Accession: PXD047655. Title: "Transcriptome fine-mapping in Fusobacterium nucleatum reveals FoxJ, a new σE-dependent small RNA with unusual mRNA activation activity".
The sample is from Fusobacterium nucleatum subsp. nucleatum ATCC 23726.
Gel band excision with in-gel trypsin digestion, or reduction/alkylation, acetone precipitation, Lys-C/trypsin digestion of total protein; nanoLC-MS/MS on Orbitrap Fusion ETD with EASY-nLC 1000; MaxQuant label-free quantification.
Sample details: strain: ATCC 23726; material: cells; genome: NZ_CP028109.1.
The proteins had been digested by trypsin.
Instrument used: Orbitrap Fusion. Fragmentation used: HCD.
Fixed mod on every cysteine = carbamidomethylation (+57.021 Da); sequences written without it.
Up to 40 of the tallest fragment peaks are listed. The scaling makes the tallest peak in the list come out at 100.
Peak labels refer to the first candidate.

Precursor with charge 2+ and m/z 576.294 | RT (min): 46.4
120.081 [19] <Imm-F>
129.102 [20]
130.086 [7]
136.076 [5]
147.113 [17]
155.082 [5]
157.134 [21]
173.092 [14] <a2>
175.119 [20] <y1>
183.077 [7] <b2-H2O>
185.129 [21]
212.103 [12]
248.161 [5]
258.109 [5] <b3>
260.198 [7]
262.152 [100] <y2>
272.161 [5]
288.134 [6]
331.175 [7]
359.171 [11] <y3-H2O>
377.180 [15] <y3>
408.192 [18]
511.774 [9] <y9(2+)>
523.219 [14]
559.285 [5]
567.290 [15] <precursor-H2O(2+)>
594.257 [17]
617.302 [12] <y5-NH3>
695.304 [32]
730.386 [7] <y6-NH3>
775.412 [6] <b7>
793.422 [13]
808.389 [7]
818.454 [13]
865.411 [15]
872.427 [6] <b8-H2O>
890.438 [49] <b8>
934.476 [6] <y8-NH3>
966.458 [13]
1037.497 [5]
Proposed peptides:
1. EAGFLTRDSR | 95%
Modifications: none
Calculated monoisotopic mass: 1150.5731 Da
Explained intensity: 51%
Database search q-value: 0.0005
Protein: Small ribosomal subunit protein uS9 (rpsI, Q8RGG8)
Protein positions: 103-112
Organism: Fusobacterium nucleatum
Precursor neutral mass: 1150.573 Da
Residues the ladder does not order: A2-G3, F4-R7
Probably mixed in: IATGLTADCTK (2+, m/z 575.79): y1 147.113, b2 185.129, y2 248.161, y3 408.192, y4 523.219, y5 594.257, y6 695.304, y7 808.389, y8 865.411, y9 966.458, y10 1037.497